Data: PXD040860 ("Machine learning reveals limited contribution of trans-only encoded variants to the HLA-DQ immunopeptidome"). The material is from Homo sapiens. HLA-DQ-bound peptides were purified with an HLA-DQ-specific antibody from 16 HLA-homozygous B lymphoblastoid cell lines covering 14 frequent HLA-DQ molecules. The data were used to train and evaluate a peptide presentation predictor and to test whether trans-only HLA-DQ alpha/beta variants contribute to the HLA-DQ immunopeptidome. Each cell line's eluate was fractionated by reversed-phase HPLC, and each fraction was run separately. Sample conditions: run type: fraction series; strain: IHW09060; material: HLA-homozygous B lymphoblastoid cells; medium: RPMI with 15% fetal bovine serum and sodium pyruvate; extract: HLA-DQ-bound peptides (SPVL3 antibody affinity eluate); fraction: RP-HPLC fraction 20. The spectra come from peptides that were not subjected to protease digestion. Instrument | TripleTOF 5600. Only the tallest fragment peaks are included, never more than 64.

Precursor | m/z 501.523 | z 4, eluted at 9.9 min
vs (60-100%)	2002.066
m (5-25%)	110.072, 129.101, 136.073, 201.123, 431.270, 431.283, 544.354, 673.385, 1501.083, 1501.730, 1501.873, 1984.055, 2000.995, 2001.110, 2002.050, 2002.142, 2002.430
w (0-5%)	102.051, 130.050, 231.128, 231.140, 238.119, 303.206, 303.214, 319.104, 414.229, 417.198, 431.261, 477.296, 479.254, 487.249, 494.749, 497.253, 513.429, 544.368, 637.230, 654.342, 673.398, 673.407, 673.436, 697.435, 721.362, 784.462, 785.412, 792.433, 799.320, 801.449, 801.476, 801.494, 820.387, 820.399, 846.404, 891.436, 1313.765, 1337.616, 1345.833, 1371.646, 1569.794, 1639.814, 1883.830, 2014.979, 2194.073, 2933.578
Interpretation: EEM[+15.9949]RKLQATVQELQKR [highly likely]
Modifications: oxidation on M3 | Molecular formula: C83H147N27O28S | Share of listed intensity explained: 11% | Bonds covered: 6 of 15 | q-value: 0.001 | Protein match: Coronin-1A (CORO1A, P31146) | Measured neutral mass: 2002.063 Da | Order not shown by the fragments: E1-K5, L6-V10, K15-R16
Ion assignments: 102.051 -> a1 | 303.214 -> y2 | 431.270 -> y3 | 487.249 -> b12^3+ | 497.253 -> precursor-NH3^4+ | 544.354 -> y4 | 673.398 -> y5 | 721.362 -> b12-H2O^2+ | 785.412 -> b6-H2O | 801.449 -> y6 | 1313.765 -> y11